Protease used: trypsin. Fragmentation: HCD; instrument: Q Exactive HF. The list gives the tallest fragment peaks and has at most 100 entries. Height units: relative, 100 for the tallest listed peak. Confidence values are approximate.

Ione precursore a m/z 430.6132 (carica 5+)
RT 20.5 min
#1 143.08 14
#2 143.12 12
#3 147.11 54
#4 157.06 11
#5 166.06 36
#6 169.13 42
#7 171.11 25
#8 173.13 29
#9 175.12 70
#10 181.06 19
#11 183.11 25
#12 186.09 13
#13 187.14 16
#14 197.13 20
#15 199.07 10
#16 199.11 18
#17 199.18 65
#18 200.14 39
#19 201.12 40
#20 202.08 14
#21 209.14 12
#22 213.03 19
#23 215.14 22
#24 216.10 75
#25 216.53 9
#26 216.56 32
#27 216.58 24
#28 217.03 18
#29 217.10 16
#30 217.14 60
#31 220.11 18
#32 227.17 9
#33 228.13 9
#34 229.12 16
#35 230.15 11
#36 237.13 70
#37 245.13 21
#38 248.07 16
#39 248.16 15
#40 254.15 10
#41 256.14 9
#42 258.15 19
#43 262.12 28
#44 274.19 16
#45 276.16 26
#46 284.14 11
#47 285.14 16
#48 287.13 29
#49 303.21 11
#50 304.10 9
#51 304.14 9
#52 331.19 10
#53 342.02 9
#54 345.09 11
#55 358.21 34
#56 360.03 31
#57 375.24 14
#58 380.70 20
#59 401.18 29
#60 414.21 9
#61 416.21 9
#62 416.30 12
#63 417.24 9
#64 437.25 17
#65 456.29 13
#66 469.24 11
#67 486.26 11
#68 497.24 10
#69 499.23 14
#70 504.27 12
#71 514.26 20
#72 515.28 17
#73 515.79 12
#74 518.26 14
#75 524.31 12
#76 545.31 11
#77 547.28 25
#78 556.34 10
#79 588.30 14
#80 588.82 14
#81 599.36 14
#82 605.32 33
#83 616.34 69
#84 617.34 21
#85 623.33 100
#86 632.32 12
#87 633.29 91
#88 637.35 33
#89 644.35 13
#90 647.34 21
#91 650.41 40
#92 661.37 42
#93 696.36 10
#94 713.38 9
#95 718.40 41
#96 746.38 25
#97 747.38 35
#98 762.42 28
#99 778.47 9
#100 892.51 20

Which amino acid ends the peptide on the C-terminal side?
That is arginine (R).

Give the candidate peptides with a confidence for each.
- SQANLDSC(+57.02)PFHNQPHLKR: secure, 99%

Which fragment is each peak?
175.12: y1, 303.21: y2, 416.30: y3, 650.41: y5, 778.47: y6, 892.51: y7, 588.82: y9^2, 637.35: y10^2, 216.10: b2, 287.13: b3, 401.18: b4, 514.26: b5, 200.14: y3-17^2, 199.07: b2-17, 497.24: b5-17

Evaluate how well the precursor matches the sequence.
Theoretical m/z = 430.6129, thus error = +0.6 ppm.

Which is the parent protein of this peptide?
Cystatin-C (CST3, P01035), residues 105 to 122.

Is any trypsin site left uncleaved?
Number missed: 1, directly after K17.